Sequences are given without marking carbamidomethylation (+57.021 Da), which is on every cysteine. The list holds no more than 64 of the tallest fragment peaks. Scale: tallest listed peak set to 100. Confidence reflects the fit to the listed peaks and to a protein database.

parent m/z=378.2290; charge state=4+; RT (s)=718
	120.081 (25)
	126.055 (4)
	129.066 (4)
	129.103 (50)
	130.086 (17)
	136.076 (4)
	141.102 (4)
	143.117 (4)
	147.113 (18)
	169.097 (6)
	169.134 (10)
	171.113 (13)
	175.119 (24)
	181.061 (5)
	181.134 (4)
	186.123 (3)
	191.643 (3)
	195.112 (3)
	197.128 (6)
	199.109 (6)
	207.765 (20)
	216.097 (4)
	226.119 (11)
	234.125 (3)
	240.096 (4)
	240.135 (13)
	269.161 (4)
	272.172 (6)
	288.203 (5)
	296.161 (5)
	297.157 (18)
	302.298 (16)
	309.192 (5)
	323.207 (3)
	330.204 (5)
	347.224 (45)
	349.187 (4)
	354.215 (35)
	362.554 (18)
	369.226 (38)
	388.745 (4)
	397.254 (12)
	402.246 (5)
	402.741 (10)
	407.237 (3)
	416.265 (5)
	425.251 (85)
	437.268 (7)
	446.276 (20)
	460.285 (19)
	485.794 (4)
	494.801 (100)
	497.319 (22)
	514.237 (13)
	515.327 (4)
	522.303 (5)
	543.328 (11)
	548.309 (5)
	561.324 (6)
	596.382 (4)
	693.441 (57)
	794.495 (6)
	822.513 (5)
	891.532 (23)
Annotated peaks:
y1	175.12
y2	272.17
y3	369.23
y4	497.32
y5	596.38
y6	693.44
y6^2	347.22
y7	794.50
y8	891.53
y8^2	446.28
y9^2	494.80
y9^3	330.20
y10^2	543.33
y10^3	362.55
b2	186.12
b4	354.22
b5	425.25
b6	522.30
y7-H2O^2	388.75
y8-H2O^2	437.27
y9-H2O^2	485.79
b2-NH3	169.10
b5-H2O	407.24
a5	397.25
internal PV-CO	169.13
internal PT-CO	171.11
internal PP	195.11
internal PV	197.13
internal PT	199.11
internal GPA	226.12
internal PAA	240.14
internal PPT	296.16
internal GPAA	297.16
internal KPP	323.21
What it could be: {"KGPAAPPPTPVKPPR": "confident"}
Mods: none
Elemental formula: C70H116N20O17
Theoretical neutral mass: 1508.8827 Da
Intensity explained: 69%
Bonds covered: 12 of 14
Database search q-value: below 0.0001
Protein: Caveolae-associated protein 3 (CAVIN3, Q969G5)
Location: 197-211
Residues whose order the peaks leave open: K1-G2, P3-A4

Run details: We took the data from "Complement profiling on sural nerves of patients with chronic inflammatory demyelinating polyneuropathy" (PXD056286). Material from Homo sapiens was analysed. Peptides were generated by digestion with trypsin. For these measurements the instrument was Q Exactive HF and fragmentation was done by HCD.